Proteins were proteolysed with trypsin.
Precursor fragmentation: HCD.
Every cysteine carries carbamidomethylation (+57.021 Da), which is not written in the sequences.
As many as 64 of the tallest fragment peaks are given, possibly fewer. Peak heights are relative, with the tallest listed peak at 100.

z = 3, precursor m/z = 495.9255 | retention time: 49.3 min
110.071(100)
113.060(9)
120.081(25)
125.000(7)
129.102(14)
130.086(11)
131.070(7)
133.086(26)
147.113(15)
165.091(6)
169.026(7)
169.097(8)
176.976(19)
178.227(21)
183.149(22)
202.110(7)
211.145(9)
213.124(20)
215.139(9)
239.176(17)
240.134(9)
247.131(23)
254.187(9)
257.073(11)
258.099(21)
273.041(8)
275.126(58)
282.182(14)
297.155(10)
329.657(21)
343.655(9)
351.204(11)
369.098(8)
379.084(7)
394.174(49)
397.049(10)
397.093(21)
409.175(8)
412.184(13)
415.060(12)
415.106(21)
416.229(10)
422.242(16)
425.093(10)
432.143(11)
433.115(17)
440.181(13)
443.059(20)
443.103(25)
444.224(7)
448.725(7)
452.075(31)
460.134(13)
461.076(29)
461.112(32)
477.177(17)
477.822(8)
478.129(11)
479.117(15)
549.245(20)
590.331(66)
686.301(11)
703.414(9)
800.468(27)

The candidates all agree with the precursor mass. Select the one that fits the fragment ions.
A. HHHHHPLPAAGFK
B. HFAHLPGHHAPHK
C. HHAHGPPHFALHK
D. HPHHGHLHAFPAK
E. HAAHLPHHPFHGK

Candidate A, HHHHHPLPAAGFK. Ion types: b and y; matched: 12 for A, 1 for B, 2 for C, 1 for D and 1 for E.

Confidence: 99%
Ions assigned:
immonium H 110.071
immonium F 120.081
y1-18 129.102
y1-17 130.086
y1 147.113
int PA 169.097
int PL-28 183.149
int PL 211.145
int PAA 240.134
a2 247.131
b2 275.126
int LPA 282.182
int PAAG 297.155
b5^2 343.655
y3 351.204
b3-18 394.174
b3 412.184
y4 422.242
int PAAGF 444.224
b7^2 448.725
b4 549.245
y6 590.331
b5 686.301
y7 703.414
y8 800.468